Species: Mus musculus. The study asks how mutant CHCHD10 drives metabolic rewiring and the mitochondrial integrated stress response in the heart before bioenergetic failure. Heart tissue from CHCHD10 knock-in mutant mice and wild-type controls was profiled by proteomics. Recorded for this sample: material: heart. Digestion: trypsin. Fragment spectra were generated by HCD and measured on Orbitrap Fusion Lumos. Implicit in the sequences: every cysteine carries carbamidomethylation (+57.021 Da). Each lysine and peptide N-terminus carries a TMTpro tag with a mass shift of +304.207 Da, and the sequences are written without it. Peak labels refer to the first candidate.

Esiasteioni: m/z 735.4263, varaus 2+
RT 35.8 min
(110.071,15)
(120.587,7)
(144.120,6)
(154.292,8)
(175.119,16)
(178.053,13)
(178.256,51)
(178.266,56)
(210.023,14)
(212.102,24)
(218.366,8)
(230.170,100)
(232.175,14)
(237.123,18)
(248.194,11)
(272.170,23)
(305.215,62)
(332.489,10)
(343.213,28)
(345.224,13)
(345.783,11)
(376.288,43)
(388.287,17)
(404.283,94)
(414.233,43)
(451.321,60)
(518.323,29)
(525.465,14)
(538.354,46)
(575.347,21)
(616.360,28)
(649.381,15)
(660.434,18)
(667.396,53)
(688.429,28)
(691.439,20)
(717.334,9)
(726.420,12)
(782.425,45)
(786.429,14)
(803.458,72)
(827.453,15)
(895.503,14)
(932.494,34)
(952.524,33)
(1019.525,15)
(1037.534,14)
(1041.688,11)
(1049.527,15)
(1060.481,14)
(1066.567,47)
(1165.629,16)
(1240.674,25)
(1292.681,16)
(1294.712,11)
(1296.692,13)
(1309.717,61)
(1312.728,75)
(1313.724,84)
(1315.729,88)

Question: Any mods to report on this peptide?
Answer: Nope.

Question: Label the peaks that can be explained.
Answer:
b1: 404.283
b5: 803.458
tag ion: 305.215
y1: 451.321
y3: 667.396
y7: 1066.567
y2: 538.354
y4: 782.425
a1: 376.288
b6: 932.494
y6: 952.524
b2: 518.323
b4: 688.429
b3: 575.347
a4: 660.434
b7: 1019.525
y3-H2O: 649.381
y7-NH3: 1049.527
y5: 895.503
b5-NH3: 786.429
p-H2O²⁺: 726.420

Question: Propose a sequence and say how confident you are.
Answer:
1. VNGLDESK	0.99